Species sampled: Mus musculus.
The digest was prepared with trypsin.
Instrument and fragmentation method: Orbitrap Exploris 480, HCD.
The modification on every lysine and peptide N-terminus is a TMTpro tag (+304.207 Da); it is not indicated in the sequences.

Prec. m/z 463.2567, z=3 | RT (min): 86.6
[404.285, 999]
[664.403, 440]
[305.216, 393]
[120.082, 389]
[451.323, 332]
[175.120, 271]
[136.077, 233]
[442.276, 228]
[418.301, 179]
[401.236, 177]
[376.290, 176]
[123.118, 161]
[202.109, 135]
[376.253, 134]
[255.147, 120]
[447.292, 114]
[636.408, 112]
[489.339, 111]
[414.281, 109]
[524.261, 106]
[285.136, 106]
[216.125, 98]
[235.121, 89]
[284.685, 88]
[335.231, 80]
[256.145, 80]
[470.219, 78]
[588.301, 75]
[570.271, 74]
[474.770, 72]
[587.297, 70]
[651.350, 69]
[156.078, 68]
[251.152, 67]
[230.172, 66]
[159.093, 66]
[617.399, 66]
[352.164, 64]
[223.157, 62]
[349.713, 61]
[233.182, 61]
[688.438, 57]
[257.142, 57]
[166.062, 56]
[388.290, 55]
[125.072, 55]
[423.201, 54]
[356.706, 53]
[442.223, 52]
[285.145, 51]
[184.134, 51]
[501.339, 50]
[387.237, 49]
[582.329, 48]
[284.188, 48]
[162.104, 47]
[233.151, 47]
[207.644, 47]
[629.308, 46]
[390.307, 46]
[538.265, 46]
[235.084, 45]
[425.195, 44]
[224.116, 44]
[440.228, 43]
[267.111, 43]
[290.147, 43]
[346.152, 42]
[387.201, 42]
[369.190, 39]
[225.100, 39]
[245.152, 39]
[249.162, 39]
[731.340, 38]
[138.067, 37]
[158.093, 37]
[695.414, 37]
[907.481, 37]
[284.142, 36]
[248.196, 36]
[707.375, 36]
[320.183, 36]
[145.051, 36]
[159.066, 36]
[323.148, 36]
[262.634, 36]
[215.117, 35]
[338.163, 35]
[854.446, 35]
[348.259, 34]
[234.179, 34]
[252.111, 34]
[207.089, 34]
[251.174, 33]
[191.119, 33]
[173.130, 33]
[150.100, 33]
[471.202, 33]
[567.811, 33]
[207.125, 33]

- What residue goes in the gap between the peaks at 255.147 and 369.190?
  Observed 114.043, residue mass 114.043, matched to asparagine (N).

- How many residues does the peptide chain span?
  The peptide has 9 residues.

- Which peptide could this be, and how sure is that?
  VPYHFANHV
Certainty: 99%

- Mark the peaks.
  255.147 y2
369.190 y3
440.228 y4
587.297 y5
404.285 b1
501.339 b2
664.403 b3
401.236 b4^2
474.770 b5^2
352.164 y3-17
423.201 y4-17
570.271 y5-17
376.290 a1
636.408 a3
323.148 ANH internal
470.219 HFAN internal
120.082 imm. F
136.077 imm. Y
305.216 intact tag

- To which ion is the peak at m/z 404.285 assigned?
  m/z 404.285 = b1; the first residue (V), charge 1+.